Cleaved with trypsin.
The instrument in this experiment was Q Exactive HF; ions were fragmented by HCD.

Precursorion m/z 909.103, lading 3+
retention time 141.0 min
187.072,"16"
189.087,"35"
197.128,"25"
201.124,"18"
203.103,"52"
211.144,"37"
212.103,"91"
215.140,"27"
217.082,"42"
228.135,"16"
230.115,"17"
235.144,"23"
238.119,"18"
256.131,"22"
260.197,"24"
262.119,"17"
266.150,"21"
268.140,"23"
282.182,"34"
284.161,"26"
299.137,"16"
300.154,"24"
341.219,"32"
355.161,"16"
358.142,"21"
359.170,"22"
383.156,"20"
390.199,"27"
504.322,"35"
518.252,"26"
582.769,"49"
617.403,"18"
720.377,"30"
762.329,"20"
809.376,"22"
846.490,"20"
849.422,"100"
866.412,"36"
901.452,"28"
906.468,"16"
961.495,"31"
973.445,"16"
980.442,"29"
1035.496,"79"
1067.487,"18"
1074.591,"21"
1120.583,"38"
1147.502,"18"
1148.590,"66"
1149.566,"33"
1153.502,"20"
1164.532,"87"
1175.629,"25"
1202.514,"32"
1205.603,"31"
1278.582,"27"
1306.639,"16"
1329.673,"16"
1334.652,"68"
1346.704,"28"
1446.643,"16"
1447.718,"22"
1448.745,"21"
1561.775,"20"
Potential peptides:
1. [Gln->pyro-Glu]-QRPGQGLEWIGEINPSNGGTNFNEK: 99%
Formula: C118H177N35O40
Bonds covered: 14 of 24
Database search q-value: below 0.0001
Stretches of unproven order: Q1-R2, P3-L7, G19-F22, N23-K25
Interpreted peaks: 187.072 int(GE); 212.103 int(NP); 228.135 int(IN); 262.119 int(NF); 268.140 b2; 299.137 int(NPS); 300.154 int(GLE); 390.199 y3; 518.252 b9²⁺; 582.769 y11²⁺; 720.377 b7; 809.376 y7; 849.422 b8; 866.412 y8; 980.442 y9; 1035.496 b9; 1067.487 y10; 1120.583 a10; 1147.502 y11-NH3; 1148.590 b10; 1164.532 y11; 1205.603 b11; 1278.582 y12; 1334.652 b12; 1447.718 b13; 1561.775 b14